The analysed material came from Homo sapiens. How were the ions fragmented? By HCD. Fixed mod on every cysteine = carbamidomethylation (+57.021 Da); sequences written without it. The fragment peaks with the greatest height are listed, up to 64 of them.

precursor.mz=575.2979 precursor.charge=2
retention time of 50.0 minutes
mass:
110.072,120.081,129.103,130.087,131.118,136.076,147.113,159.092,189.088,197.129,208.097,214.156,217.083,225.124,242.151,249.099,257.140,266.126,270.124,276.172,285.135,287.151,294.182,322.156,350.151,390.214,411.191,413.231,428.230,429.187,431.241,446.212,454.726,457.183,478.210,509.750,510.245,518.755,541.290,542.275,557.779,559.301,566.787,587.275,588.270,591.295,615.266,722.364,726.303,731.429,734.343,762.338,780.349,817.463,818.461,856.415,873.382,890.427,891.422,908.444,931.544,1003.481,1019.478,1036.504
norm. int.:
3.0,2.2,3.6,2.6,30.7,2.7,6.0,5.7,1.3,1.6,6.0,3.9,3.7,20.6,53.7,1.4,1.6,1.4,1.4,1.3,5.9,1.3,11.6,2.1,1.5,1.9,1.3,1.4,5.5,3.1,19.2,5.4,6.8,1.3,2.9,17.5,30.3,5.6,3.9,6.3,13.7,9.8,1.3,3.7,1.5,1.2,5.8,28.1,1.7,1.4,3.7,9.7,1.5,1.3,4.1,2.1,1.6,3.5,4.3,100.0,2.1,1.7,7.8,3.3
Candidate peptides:
1) LQWYQHFK (99%)
Modified residues: none
Calculated monoisotopic mass: 1148.5767 Da
Intensity explained: 76%
Source protein: Ribitol-5-phosphate xylosyltransferase 1 (RXYLT1, Q9Y2B1)
Protein positions: 415-422
Protein's organism: Homo sapiens
Precursor neutral mass: 1148.581 Da
Peak labels:
imm(H)	110.072
imm(F)	120.081
y_1-H2O	129.103
y_1-NH3	130.087
imm(Y)	136.076
y_1	147.113
imm(W)	159.092
a_2	214.156
b_2-NH3	225.124
b_2	242.151
int HF-CO	257.140
int QH	266.126
y_2-H2O	276.172
int HF	285.135
y_2	294.182
int WY-CO	322.156
int WY	350.151
y_3-H2O	413.231
b_3	428.230
int YQH	429.187
y_3	431.241
y_6-NH3++	446.212
y_6++	454.726
int QWY	478.210
y_7-NH3++	510.245
y_7++	518.755
y_4-H2O	541.290
y_4-NH3	542.275
y_4	559.301
precursor-NH3++	566.787
b_4	591.295
int WYQH	615.266
y_5	722.364
b_6	856.415
y_6-NH3	891.422
y_6	908.444
b_7	1003.481
y_7-NH3	1019.478
y_7	1036.504